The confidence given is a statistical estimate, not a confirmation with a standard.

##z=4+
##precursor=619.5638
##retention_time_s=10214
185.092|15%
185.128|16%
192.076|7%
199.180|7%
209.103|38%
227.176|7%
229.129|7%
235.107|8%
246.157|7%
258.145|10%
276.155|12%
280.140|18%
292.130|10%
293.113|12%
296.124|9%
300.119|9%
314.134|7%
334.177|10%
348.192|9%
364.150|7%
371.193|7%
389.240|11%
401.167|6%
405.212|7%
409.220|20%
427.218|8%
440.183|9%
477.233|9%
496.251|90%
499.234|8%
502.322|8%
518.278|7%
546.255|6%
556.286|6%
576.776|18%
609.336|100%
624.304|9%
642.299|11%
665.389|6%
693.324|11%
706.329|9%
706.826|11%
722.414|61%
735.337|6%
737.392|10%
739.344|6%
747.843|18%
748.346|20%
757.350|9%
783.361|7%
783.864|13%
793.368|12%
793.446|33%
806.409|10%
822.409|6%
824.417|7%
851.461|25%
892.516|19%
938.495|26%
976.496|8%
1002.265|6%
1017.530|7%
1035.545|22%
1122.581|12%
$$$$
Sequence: AHASTEGITHFMQTAVAGYLIEK
Reliability: near certain, 99%
Formula: C110H171N29O34S
Mass error: -0.1 ppm
Backbone bonds with an ion: 12 of 22
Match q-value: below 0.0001
Precursor neutral mass: 2474.226 Da
Annotation: y6 722.41; b2 209.10; y7 793.45; int. GITH 409.22; b14-NH3 2+ 748.35; y8 892.52; b14-H2O 2+ 747.84; b11 2+ 576.78; b3 280.14; b15-NH3 2+ 783.86; y2 276.16; y3 389.24; b12 2+ 642.30; b13 2+ M+1 706.83; y2-H2O 258.15; int. GYL 334.18; int. AGY 292.13; b13 2+ 706.33; y4 502.32; b15-H2O 2+ 783.36; int. AGYL 405.21; y5 665.39

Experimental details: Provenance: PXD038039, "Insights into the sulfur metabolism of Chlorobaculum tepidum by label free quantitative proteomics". Sample origin: Chlorobaculum tepidum TLS. Recorded for this sample: material: whole cell lysate; time: 40 hours post incubation. Peptides were produced with trypsin as the protease. How were the ions fragmented? By HCD.